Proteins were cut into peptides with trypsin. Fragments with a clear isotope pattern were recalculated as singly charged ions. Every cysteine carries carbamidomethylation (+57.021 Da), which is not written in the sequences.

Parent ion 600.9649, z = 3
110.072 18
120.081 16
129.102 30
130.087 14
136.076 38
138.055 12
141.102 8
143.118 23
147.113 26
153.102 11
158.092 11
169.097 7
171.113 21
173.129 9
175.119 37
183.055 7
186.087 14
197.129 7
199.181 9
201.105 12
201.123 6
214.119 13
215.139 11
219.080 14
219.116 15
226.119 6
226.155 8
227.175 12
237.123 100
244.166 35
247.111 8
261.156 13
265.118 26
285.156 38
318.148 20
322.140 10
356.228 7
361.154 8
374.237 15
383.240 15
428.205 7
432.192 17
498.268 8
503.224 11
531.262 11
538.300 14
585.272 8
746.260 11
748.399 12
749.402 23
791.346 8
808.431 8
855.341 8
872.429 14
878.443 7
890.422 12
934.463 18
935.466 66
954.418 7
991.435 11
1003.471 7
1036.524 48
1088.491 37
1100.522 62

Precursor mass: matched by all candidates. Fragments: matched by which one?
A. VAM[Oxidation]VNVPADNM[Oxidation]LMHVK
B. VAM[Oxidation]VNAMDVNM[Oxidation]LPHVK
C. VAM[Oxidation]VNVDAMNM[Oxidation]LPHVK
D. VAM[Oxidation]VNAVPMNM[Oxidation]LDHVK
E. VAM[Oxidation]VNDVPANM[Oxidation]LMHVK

Final answer: D, VAM[Oxidation]VNAVPMNM[Oxidation]LDHVK. Matches among the b and y ions: 6 for A, 5 for B, 5 for C, 9 for D and 5 for E.

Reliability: 98%
What each peak is:
- y9, 1100.522
- y9-CH4SO, 1036.524
- int VNA, 285.156
- y1-H2O, 129.102
- y1, 147.113
- a2, 143.118
- b2, 171.113
- b3, 318.148
- imm. H, 110.072
- int AM[Oxidation]VN, 432.192
- y3, 383.240
- y7, 872.429
- y1-NH3, 130.087
- b6-CH4SO, 538.300
- b2-H2O, 153.102
- b5, 531.262
- y4, 498.268
- y7-CH4SO, 808.431
- b6-NH3, 585.272
- int M[Oxidation]VN, 361.154
- y8, 1003.471
- y7-NH3^2, 428.205